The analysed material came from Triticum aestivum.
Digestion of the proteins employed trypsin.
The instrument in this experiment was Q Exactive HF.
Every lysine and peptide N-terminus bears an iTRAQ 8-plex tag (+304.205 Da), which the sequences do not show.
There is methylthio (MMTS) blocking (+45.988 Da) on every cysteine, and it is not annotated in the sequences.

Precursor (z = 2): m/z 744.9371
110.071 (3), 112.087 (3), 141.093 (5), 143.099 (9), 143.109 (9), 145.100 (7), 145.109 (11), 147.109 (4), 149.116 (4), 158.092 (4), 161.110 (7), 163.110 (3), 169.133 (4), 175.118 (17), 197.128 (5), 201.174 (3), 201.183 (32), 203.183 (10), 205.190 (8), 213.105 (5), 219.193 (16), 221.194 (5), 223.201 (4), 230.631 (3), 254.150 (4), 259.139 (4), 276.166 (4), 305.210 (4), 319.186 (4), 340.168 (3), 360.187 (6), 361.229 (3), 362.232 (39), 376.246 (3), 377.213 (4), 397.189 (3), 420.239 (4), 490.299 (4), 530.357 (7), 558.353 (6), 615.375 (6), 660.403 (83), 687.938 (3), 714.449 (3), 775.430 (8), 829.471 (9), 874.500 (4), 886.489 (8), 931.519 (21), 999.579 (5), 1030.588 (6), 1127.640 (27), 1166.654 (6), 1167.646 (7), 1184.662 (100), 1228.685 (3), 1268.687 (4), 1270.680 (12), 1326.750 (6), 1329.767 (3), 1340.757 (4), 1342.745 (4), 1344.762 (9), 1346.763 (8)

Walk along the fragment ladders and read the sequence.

For precursor m/z 744.9371 and charge 2+: neutral mass 1487.860 Da.

From the C-terminus, the y series, with water plus one proton (19.018) as its origin:
y1 175.118: +156.100 = R
y2 276.166: +101.048 = T
y3 377.213: +101.047 = T
y4 490.299: +113.086 = L/I
y6 660.403: +170.104 = maybe A + V, or G + L/I; order not shown
y7 775.430: +115.027 = D
y8 874.500: +99.070 = V
y9 931.519: +57.019 = G
y10 1030.588: +99.069 = V
y11 1127.640: +97.052 = P
Step from the last y ion to MH+: 361.23 = G with the terminal +304.21

The b series goes from the N-terminus, and its starting value is a proton (1.007):
b1 362.232: +361.225 = G with the terminal +304.21
b3 558.353: +196.121 = maybe P + V; order not shown
b4 615.375: +57.022 = G
b5 714.449: +99.074 = V
b6 829.471: +115.022 = D
b7 886.489: +57.018 = G
b8 999.579: +113.090 = L/I

Peptide: GPVGVDGLLTTR | calculated mass: 1487.861 Da. Telling L from I takes more than these masses.

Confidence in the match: confident, 99%
Marked peaks: y1 at 175.118; y2 at 276.166; y3 at 377.213; y4 at 490.299; y6 at 660.403; y7 at 775.430; y8 at 874.500; y9 at 931.519; y10 at 1030.588; y11 at 1127.640; b1 at 362.232; b3 at 558.353; b4 at 615.375; b5 at 714.449; b6 at 829.471; b7 at 886.489; b8 at 999.579; y1-NH3 at 158.092; y2-NH3 at 259.139; y3-NH3 at 360.187; a3 at 530.357; int PV-CO at 169.133; int PV at 197.128; int PVG at 254.150; Imm-R-NH3 at 112.087; tag ion at 305.210